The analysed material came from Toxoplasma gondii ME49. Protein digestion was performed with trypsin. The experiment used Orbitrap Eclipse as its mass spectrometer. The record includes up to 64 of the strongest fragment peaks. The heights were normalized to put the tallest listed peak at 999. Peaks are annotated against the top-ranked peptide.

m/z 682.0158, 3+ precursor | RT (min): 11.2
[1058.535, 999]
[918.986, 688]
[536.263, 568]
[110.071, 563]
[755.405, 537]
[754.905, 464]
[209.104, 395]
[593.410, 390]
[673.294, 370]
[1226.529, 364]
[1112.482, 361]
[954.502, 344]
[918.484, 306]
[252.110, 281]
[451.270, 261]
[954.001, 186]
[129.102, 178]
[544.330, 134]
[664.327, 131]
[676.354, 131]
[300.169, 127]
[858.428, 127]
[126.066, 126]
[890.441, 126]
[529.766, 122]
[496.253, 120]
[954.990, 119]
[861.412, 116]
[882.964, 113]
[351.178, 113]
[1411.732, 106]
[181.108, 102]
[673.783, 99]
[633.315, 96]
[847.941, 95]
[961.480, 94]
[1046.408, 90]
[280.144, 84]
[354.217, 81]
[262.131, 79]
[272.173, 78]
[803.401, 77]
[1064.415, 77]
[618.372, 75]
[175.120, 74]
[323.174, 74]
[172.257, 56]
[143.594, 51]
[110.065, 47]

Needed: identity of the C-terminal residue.
Arginine (R)

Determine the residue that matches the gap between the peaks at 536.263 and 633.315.
Peak-to-peak difference 97.052; matches proline (P), residue mass 97.053.

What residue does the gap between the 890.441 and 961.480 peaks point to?
Gap of 71.039 observed, consistent with residue mass 71.037 for alanine (A).

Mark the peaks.
110.071 (imm H), 175.120 (y1), 181.108 (a2), 209.104 (b2), 262.131 (b3-H2O), 272.173 (y2), 280.144 (b3), 323.174 (internal-PPQ), 351.178 (b4), 354.217 (internal-PQK), 451.270 (internal-PPQK), 529.766 (y11++), 536.263 (b6), 544.330 (y5), 633.315 (b7), 676.354 (parent-NH3+++), 754.905 (y15++), 755.405 (y15++ iso1), 803.401 (y8), 858.428 (b9), 882.964 (y18++), 890.441 (y9), 918.484 (y19++), 954.001 (y20++), 954.502 (y20++ iso1), 961.480 (y10), 1058.535 (y11), 1411.732 (y14)

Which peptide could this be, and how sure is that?
HAAAANPPQKPASGSDSGKPR, 99%

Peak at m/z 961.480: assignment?
m/z: 961.480 | Ion: y10 | Description: the last 10 residues (ASGSDSGKPR), charge 1+

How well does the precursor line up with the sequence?
Since the calculated m/z is 682.0155, the error works out to +0.5 ppm.

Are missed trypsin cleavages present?
Zero.